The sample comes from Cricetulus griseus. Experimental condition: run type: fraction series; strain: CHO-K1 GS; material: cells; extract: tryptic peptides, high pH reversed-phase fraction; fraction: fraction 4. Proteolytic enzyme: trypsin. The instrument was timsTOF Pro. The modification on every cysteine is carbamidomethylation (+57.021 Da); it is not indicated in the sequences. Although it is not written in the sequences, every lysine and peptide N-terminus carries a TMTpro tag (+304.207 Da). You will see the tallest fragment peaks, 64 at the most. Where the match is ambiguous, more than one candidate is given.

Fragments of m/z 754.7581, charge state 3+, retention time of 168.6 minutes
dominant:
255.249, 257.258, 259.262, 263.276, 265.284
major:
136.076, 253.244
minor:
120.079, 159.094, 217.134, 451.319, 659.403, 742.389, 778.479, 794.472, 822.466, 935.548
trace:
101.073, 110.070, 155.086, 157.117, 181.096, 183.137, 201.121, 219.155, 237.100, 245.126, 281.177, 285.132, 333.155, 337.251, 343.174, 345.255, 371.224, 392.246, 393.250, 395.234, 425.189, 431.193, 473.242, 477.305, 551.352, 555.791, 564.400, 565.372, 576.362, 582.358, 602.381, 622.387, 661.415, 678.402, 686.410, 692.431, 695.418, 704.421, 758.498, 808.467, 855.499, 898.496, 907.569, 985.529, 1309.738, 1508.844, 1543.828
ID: SPIGYLPFVEICMK
Assignment confidence: high, 99%
Modifications: only the fixed ones; Theoretical neutral mass: 2261.2449 Da; Mass error: +3.3 ppm; Backbone bonds with an ion: 8 of 13; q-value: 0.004; Protein: Vacuolar protein sorting-associated protein 16 homolog (Vps16, G3H445); Protein positions: 752-765
Labelled peaks:
- 120.079: imm. F
- 136.076: imm. Y
- 392.246: b1
- 451.319: y1
- 582.358: y2
- 602.381: b3
- 659.403: b4
- 742.389: y3
- 794.472: a5
- 822.466: b5
- 935.548: b6